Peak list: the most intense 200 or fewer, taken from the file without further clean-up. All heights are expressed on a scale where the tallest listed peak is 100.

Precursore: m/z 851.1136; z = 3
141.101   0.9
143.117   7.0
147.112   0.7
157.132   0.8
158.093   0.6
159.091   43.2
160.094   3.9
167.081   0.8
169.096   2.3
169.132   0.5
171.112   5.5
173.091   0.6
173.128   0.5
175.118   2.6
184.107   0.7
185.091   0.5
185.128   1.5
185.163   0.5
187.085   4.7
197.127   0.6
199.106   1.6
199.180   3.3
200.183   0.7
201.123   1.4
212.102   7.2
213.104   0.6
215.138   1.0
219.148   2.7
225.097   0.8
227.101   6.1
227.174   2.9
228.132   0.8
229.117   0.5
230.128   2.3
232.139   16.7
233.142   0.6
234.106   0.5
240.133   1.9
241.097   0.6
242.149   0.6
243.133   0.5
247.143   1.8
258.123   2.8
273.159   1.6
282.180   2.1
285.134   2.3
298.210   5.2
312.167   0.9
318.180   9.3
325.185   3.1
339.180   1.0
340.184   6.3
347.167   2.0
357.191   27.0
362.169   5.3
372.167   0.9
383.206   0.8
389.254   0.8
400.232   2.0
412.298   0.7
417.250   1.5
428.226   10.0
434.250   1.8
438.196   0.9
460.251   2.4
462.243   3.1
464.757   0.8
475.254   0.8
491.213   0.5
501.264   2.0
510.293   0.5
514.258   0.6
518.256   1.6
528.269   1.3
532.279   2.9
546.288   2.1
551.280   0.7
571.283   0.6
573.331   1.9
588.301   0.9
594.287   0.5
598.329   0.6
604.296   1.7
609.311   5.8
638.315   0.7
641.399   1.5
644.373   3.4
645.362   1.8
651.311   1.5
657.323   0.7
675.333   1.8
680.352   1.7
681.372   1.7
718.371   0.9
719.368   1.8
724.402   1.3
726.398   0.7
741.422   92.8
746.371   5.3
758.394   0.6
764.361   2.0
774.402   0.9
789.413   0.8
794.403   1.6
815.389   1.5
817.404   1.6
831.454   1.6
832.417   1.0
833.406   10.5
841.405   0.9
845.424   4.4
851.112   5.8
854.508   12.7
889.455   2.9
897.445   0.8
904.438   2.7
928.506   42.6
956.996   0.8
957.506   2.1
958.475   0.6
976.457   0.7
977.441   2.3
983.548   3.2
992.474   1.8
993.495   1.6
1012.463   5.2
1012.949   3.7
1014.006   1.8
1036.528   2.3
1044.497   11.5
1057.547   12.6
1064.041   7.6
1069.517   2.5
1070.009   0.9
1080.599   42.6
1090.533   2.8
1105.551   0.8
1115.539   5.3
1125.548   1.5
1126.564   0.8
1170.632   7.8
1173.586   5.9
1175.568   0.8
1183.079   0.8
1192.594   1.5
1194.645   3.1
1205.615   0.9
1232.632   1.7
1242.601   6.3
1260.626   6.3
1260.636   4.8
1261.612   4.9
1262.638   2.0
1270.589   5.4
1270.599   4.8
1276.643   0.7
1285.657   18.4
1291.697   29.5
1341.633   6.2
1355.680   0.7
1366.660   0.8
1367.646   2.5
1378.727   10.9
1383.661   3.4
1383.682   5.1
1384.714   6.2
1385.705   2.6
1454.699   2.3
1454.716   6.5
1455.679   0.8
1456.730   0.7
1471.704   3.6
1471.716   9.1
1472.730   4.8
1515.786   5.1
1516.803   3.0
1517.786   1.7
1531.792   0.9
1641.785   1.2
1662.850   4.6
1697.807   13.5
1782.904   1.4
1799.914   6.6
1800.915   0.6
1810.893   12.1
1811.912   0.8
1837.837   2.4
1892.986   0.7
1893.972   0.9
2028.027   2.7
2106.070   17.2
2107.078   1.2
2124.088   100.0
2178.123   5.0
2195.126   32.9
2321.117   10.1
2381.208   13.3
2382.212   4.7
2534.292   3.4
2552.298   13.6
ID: GLWAPNLHFHSPNPEIPALLDGR
Assignment confidence: 0.99
Molecular formula: C118H175N33O31
Mass error: +2.3 ppm
Intensity explained: 66%
Protein match: Fatty acid synthase (FASN, P49327)
Residues: 351-373
Ions assigned:
m/z 175.118: y1
m/z 232.139: y2
m/z 347.167: y3
m/z 460.251: y4
m/z 573.331: y5
m/z 644.373: y6
m/z 741.422: y7
m/z 854.508: y8
m/z 983.548: y9
m/z 1080.599: y10
m/z 1194.645: y11
m/z 1291.697: y12
m/z 1378.727: y13
m/z 1515.786: y14
m/z 758.394: y14^2+
m/z 1662.850: y15
m/z 1799.914: y16
m/z 956.996: y17^2+
m/z 2124.088: y19
m/z 2195.126: y20
m/z 2381.208: y21
m/z 794.403: y21^3+
m/z 171.112: b2
m/z 357.191: b3
m/z 428.226: b4
m/z 889.455: b8
m/z 1036.528: b9
m/z 1173.586: b10
m/z 1260.626: b11
m/z 1471.716: b13
m/z 1697.807: b15
m/z 1810.893: b16
m/z 158.093: y1-NH3
m/z 724.402: y7-NH3
m/z 1782.904: y16-NH3
m/z 2106.070: y19-H2O
m/z 339.180: b3-H2O
m/z 1242.601: b11-H2O
m/z 1454.699: b13-NH3
m/z 897.445: b16-NH3^2+
m/z 143.117: a2
m/z 400.232: a4
m/z 1232.632: a11
m/z 845.424: parent-NH3^3+
m/z 851.112: parent^3+
m/z 141.101: internal AP-CO
m/z 157.132: internal AL-CO
m/z 167.081: internal SP-H2O
m/z 169.096: internal AP
m/z 184.107: internal PN-CO
m/z 185.091: internal SP
m/z 185.128: internal AL
m/z 199.106: internal PE-CO
m/z 199.180: internal LL-CO
m/z 201.123: internal LD-CO
m/z 212.102: internal PN
m/z 215.138: internal EI-CO
m/z 225.097: internal HS
m/z 227.101: internal PE
m/z 227.174: internal LL
m/z 228.132: internal NL
m/z 229.117: internal LD
m/z 230.128: internal WA-CO
m/z 243.133: internal EI
m/z 258.123: internal WA
m/z 282.180: internal IPA
m/z 285.134: internal HF
m/z 298.210: internal ALL
m/z 325.185: internal PNL
m/z 340.184: internal PEI
m/z 372.167: internal FHS
m/z 438.196: internal PNPE
m/z 462.243: internal PNLH
m/z 510.293: internal PALLD
m/z 551.280: internal PNPEI
m/z 609.311: internal PNLHF
m/z 746.371: internal PNLHFH
m/z 159.091: Imm-W
m/z 160.094: Imm-W isotope
m/z 200.183: internal LL-CO isotope
m/z 213.104: internal PN isotope
m/z 233.142: y2 isotope
m/z 1472.730: b13 isotope
m/z 1800.915: y16 isotope
m/z 1811.912: b16 isotope
m/z 2107.078: y19-H2O isotope
m/z 2382.212: y21 isotope

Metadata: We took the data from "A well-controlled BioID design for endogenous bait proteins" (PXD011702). Species: Homo sapiens. The study develops a BioID proximity-labelling design for endogenous p53 in which a T2A-BirA* module is knocked into the TP53 locus and a base editor converts T2A cleavage into a p53-BirA* fusion, giving isogenic control and bait populations. Endogenous-design samples are compared with forced overexpression of p53-BirA* and parental controls by label-free quantification after doxorubicin treatment, in biological triplicate. Conditions of this sample: strain: HCT116; material: cells; treatment: doxorubicin and biotin; dose: doxorubicin 1 µM; biotin 50 µM; time: 24 h; medium: McCoy's 5A with dialyzed FBS; extract: streptavidin enrichment of biotinylated proteins. Proteins were proteolysed with trypsin. The mass spectrometer was Q Exactive. Charge deconvolution was applied to those fragments whose charge was readable.